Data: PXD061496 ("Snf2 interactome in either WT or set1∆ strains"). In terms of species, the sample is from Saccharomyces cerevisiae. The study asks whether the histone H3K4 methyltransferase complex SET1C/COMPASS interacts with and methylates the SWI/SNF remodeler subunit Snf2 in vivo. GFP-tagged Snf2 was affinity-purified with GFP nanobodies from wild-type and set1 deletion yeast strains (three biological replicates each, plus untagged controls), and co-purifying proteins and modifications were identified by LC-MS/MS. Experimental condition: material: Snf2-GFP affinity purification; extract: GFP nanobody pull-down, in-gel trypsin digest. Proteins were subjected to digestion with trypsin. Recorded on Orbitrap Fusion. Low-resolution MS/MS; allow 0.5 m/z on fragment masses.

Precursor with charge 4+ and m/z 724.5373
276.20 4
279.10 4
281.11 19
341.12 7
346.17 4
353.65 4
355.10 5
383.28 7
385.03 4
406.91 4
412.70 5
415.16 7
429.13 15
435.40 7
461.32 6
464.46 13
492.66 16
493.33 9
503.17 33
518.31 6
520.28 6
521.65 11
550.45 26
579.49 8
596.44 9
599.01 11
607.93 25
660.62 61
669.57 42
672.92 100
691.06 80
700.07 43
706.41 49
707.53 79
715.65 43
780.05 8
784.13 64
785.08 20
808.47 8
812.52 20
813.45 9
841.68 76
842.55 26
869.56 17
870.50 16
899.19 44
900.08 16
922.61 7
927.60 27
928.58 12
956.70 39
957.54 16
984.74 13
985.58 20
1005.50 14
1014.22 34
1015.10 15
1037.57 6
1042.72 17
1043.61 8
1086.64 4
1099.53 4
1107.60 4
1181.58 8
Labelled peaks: {"b2+": 276.20, "b5++": 353.65, "y3+": 383.28, "b6++": 435.40, "b7++": 492.66, "b4-NH3+": 503.17, "b4+": 520.28, "b8++": 550.45, "y5+": 596.44, "b9++": 607.93, "y11++": 669.57, "b5+": 706.41, "b12++": 780.05, "y13++": 784.13, "y14++": 841.68, "b6+": 869.56, "y15++": 899.19, "y7+": 922.61, "y16++": 956.70, "y17++": 1014.22, "y8+": 1037.57, "b8+": 1099.53}
Candidate: M(ox)KDEE(cam)YDDDDDNSNVDYYNVAHR
Conf.: 0.45
Alternatives: M(ox)KDE(cam)EYDDDDDNSNVDYYNVAHR [0.20]; M(ox)KD(cam)EEYDDDDDNSNVDYYNVAHR [0.10]
The fragments leave the site open.
Neutral mass: 2894.120 Da